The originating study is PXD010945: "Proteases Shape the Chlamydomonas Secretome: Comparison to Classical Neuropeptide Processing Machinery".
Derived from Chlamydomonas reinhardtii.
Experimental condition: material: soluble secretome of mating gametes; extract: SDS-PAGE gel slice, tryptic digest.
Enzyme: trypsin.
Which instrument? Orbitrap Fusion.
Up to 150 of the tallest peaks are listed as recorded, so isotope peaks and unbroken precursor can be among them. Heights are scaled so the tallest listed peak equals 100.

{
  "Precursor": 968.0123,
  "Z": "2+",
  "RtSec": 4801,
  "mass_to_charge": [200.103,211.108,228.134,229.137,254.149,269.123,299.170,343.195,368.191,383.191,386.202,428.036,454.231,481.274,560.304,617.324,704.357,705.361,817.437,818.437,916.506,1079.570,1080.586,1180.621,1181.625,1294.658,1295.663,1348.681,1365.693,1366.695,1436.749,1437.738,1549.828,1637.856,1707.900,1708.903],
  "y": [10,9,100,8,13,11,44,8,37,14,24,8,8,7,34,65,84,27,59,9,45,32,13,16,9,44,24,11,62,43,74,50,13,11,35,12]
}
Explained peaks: y5 560.304, y6 617.324, y7 704.357, y8 817.437, y9 916.506, y10 1079.570, y11 1180.621, y12 1294.658, y13 1365.693, y14 1436.749, y15 1549.828, y17 1707.900, b2 228.134, b3 299.170, b4 386.202, y13-NH3 1348.681, b2-NH3 211.108, b4-H2O 368.191, b5-H2O 481.274, internal-QA 200.103, internal-ASIA 343.195, b2 isotope 229.137, y7 isotope 705.361, y8 isotope 818.437, y11 isotope 1181.625, y12 isotope 1295.663, y13 isotope 1366.695, y17 isotope 1708.903
Best match: VQASIAANTYVISGPSTQK (prob. 0.99)
Intensity explained: 88%
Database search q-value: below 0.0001
From protein: Nascent polypeptide-associated complex subunit beta (CHLRE_03g213537v5, A8JBX6)
Precursor neutral mass: 1934.010 Da
Stretches of unproven order: V1-Q2, P15-K19